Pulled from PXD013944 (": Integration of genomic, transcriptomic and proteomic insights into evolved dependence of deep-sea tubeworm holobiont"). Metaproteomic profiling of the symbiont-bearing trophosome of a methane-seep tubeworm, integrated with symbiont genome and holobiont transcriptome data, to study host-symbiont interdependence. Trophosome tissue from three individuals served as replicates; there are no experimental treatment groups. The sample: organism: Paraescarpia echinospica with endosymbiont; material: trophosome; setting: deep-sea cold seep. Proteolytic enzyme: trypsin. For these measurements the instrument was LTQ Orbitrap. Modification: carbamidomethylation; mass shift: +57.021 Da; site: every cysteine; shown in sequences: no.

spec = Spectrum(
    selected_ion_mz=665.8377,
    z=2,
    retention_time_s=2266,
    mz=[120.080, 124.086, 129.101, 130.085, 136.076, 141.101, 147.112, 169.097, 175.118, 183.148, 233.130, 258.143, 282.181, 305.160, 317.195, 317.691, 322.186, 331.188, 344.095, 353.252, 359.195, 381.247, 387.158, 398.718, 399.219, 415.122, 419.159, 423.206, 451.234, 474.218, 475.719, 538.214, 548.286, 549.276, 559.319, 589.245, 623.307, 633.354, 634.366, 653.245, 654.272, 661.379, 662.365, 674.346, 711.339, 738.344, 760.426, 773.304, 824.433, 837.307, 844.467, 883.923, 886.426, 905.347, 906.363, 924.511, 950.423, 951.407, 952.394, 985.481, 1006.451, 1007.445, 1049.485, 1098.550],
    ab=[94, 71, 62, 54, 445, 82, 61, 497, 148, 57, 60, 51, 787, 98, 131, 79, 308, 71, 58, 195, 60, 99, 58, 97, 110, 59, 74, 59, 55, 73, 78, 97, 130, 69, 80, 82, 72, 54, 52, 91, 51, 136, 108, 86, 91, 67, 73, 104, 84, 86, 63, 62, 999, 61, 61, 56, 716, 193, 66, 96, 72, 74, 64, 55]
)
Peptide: PALVPDDSTIM[Oxidation]R
Estimated confidence: 0.99
Could also be: none found
Precursor mass error: +0.7 ppm; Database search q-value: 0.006; Precursor neutral mass: 1329.661 Da
Annotated peaks: a2 = 141.10 | b2 = 169.10 | y1 = 175.12 | b3 = 282.18 | a4 = 353.25 | b4 = 381.25 | y8²⁺ = 475.72 | y5-CH4SO = 559.32 | y5 = 623.31 | y6-CH4SO = 674.35 | y6 = 738.34 | y8-CH4SO = 886.43 | y8 = 950.42 | y9 = 1049.49